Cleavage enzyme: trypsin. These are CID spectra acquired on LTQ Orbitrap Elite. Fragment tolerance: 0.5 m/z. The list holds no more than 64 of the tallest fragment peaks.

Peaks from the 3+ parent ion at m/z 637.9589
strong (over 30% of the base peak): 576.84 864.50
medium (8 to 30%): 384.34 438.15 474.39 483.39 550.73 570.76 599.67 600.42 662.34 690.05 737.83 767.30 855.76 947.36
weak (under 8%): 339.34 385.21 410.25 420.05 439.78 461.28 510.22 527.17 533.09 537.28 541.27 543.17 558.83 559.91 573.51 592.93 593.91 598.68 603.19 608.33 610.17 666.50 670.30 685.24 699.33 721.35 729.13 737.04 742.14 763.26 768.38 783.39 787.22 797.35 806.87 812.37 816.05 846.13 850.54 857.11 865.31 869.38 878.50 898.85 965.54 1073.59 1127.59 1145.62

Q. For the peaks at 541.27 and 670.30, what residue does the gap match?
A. Subtraction gives 129.03, which matches the residue mass of glutamate (E) (129.04).

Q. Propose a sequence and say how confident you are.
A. SPPGVC(triox)SRDPTPEQTHR (fairly confident, 90%)

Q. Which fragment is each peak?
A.
384.34: y6++
438.15: b5
474.39: b9++ or y8-H2O++
483.39: y8++
541.27: y4
570.76: y15-H2O+++
576.84: y15+++
662.34: y11++
670.30: y5
737.83: y12++
767.30: y6
768.38: y6 iso1
816.05: y14++
855.76: y15-H2O++ or y15-NH3++
864.50: y15++
869.38: b16++
947.36: b9
965.54: y8